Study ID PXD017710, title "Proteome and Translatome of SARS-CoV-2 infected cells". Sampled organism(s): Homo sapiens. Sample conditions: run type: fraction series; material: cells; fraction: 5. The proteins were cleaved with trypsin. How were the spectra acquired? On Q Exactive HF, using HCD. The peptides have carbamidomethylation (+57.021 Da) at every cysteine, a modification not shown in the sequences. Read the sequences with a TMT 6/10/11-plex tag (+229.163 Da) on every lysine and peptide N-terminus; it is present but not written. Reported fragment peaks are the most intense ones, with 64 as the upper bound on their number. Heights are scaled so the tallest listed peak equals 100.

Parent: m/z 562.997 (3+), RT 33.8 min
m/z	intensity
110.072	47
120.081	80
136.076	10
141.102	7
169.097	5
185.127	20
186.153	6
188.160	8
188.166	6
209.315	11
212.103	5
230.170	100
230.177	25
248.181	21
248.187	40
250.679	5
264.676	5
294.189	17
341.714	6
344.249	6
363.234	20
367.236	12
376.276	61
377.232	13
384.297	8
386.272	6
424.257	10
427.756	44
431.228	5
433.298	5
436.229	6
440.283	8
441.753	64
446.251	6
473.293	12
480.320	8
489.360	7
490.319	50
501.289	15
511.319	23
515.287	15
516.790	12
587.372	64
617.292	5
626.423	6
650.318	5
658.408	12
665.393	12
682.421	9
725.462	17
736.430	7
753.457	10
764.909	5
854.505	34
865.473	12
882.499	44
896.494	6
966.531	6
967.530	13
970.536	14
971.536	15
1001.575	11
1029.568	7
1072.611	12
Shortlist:
1. RAAPGAEFAPNK	0.99
Mods: only the fixed ones; Molecular formula: C70[13C]8H125N19[15N]2O20; Theoretical neutral mass: 1685.9619 Da; Backbone bonds with an ion: 9 of 11; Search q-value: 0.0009; Peptide ends: one end was not made by the enzyme; Order taken from the database: P4-G5
Peaks accounted for: 120.081 (imm(F)); 141.102 (internal AP-CO); 169.097 (internal AP); 212.103 (internal PN); 230.170 (intact tag); 264.676 (b3^2); 294.189 (y3^2); 341.714 (b5^2); 376.276 (y1); 377.232 (b6^2); 386.272 (b1); 440.283 (b2-NH3); 441.753 (b7^2); 473.293 (y2-NH3); 490.319 (y2); 511.319 (b3-NH3); 515.287 (b8^2); 587.372 (y3); 658.408 (y4); 665.393 (b5-NH3); 682.421 (b5); 725.462 (a6); 736.430 (b6-NH3); 753.457 (b6); 854.505 (a7); 865.473 (b7-NH3); 882.499 (b7); 1001.575 (a8); 1029.568 (b8)